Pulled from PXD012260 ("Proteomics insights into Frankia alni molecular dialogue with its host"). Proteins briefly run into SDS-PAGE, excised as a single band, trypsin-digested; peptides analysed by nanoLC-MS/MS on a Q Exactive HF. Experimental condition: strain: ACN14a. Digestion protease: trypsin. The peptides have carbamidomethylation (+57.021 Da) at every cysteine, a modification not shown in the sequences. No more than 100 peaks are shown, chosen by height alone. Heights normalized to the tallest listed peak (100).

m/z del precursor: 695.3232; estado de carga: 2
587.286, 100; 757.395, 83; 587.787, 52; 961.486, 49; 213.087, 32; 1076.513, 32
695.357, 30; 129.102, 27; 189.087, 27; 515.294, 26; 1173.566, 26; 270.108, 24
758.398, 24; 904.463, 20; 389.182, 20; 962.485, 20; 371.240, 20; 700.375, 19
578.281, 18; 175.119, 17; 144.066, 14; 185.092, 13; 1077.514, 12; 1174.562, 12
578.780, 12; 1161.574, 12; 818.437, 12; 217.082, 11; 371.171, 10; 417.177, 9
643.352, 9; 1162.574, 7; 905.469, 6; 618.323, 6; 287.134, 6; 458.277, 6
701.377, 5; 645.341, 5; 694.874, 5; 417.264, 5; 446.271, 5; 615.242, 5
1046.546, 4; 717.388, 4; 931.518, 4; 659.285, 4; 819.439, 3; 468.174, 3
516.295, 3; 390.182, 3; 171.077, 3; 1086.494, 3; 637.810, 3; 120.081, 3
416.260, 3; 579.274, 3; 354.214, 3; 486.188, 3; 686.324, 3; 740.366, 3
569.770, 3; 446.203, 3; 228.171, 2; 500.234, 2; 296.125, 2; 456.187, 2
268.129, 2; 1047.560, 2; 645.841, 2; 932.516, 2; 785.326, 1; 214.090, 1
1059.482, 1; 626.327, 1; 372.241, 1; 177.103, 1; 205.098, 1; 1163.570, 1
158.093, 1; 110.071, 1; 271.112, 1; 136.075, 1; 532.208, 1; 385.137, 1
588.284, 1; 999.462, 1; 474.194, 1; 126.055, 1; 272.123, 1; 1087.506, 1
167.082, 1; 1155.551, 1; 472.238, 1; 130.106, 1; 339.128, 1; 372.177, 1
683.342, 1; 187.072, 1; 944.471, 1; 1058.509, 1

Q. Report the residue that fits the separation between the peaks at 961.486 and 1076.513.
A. With a residue mass of 115.027, aspartate (D) matches the gap of 115.027.

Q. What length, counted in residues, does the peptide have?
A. A total of 14 residues.

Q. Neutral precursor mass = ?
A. The expression (m/z − 1.00728) × 2 evaluates to 1388.632 Da.

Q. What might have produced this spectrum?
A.
* DTPDGFGGQGSPVR (confidence 0.99)

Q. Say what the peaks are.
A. 120.081 [Imm-F] | 158.093 [y1-NH3] | 167.082 [internal SP-H2O] | 175.119 [y1] | 177.103 [internal GF-CO] | 185.092 [internal SP] | 189.087 [a2] | 205.098 [internal GF] | 213.087 [internal PD] | 214.090 [internal PD M+1] | 217.082 [b2] | 270.108 [internal PDG] | 271.112 [internal PDG M+1] | 296.125 [b3-H2O] | 354.214 [y3-NH3] | 371.240 [y3] | 372.241 [y3 M+1] | 417.177 [internal PDGF] | 458.277 [y4] | 468.174 [b5-H2O] | 472.238 [y10-H2O(2+)] | 486.188 [b5] | 515.294 [y5] | 516.295 [y5 M+1] | 578.281 [y12-H2O(2+)] | 578.780 [y12-H2O(2+) M+1] | 587.286 [y12(2+)] | 587.787 [y12(2+) M+1] | 588.284 [y12(2+) M+2] | 615.242 [b6-H2O] | 626.327 [y6-NH3] | 637.810 [y13(2+)] | 643.352 [y6] | 683.342 [y7-NH3] | 686.324 [precursor-H2O(2+)] | 700.375 [y7] | 701.377 [y7 M+1] | 740.366 [y8-NH3] | 757.395 [y8] | 758.398 [y8 M+1] | 904.463 [y9] | 905.469 [y9 M+1] | 961.486 [y10] | 962.485 [y10 M+1] | 1058.509 [y11-H2O] | 1059.482 [y11-NH3] | 1076.513 [y11] | 1077.514 [y11 M+1] | 1155.551 [y12-H2O] | 1173.566 [y12] | 1174.562 [y12 M+1]

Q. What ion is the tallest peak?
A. m/z 587.286 is due to y12(2+), that is, the last 12 residues (PDGFGGQGSPVR), charge 2+.

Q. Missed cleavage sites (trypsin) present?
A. Zero missed sites.

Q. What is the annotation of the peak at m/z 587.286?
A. The m/z 587.286 peak is y12(2+), meaning the last 12 residues (PDGFGGQGSPVR), charge 2+.

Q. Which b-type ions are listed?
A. b2 and b5.